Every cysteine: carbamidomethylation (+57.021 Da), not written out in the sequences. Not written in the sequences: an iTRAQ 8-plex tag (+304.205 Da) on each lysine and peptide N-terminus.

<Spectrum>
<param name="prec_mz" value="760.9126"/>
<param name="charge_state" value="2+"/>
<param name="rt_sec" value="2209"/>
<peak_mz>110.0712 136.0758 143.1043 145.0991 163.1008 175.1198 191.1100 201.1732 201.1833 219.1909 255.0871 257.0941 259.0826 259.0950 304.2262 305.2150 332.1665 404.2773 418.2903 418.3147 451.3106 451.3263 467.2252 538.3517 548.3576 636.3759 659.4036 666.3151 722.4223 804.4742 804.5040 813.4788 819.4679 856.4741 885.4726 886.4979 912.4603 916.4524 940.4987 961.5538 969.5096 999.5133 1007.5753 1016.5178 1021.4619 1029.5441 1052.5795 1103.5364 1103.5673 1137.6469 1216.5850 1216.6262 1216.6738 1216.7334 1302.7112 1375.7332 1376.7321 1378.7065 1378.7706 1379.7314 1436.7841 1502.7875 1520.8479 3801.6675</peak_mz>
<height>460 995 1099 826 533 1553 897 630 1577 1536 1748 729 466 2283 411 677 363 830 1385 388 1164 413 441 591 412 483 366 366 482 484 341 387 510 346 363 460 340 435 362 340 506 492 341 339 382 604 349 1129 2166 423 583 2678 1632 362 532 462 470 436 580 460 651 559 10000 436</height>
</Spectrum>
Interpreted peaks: 175.1198 -> y1 +R | 722.4223 -> y6 | 885.4726 -> y7 +Y | 1016.5178 -> y8 +M | 1103.5673 -> y9 +S | 418.2903 -> b1 +L | 636.3759 -> b3 +SM | 999.5133 -> y8-NH3 | 1052.5795 -> b7-H2O | 1520.8479 -> precursor | 136.0758 -> immonium Y | 305.2150 -> cleaved tag
ID: LSMYGITYLR (98%)
Formula: C63[13C]7H113N16[15N]O18S | Calculated mass: 1519.8375 Da | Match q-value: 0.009

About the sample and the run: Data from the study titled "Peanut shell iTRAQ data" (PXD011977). The material is from Arachis hypogaea. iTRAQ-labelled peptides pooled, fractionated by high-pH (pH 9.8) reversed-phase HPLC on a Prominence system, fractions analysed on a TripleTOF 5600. Recorded for this sample: run type: fraction series; material: shell; extract: high-pH reversed-phase peptide fraction; itraq channels: mixed treatment conditions. Proteins were digested with trypsin. Acquisition instrument: TripleTOF 5600.